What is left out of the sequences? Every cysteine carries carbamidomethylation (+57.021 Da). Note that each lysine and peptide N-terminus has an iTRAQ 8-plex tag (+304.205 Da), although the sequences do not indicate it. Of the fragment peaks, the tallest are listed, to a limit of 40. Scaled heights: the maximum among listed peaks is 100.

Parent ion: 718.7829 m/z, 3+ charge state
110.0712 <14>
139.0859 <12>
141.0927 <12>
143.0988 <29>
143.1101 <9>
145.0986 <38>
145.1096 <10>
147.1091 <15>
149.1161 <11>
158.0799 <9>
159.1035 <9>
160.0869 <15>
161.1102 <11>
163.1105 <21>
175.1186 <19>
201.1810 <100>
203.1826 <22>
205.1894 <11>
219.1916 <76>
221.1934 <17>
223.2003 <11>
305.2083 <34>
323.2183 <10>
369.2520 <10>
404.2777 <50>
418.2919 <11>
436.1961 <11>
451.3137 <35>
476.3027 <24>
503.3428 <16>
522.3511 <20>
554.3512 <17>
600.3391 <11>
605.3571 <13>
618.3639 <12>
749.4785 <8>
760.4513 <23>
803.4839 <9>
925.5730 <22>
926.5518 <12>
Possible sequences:
  VVGKDQGLNLAK	99%
PTMs: only the fixed ones | Monoisotopic mass: 2153.3300 Da | Matched intensity: 25% | Cleavages seen: 7 of 11 | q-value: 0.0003 | Neutral mass: 2153.327 Da | Order taken from the database: G3-D5, Q6-L8
What each peak is: 305.2083 [whole tag] | 404.2777 [b1] | 451.3137 [y1] | 503.3428 [b2] | 522.3511 [y2] | 554.3512 [b5^2] | 749.4785 [y4] | 760.4513 [b9^2]

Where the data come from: Sample: Penaeus vannamei. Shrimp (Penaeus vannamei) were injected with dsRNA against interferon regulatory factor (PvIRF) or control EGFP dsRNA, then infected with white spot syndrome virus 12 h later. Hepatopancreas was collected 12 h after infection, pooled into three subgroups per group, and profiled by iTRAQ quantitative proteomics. Proteins were subjected to digestion with trypsin. Mass spectrometer: Q Exactive HF.